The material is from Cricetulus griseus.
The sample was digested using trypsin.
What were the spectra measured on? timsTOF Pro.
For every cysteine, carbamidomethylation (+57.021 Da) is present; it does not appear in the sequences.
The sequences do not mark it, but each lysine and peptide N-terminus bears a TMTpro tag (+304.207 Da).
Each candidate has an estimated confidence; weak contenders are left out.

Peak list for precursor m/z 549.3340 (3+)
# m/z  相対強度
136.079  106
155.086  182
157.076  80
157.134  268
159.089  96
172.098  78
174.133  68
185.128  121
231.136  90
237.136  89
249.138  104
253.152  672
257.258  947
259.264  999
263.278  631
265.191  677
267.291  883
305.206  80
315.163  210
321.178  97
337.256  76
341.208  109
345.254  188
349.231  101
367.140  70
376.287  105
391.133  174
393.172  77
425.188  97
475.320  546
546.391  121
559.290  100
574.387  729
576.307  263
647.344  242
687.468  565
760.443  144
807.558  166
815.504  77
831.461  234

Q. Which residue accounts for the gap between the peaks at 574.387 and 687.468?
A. The residue matching the gap of 113.081 is leucine or isoleucine (L/I), residue mass 113.084.

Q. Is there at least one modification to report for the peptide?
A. No modification to report.

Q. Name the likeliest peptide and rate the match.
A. {"VAVLQALASTVNR": "99%"}

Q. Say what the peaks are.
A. 574.387 [b3], 687.468 [b4], 475.320 [b2], 576.307 [y5], 647.344 [y6], 831.461 [y8], 315.163 [internal TVN], 546.391 [a3], 376.287 [a1], 559.290 [y5-17]

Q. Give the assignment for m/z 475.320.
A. The ion b2 gives the peak at m/z 475.320; it corresponds to the first 2 residues (VA), charge 1+.

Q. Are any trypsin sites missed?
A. Missed cleavages: none.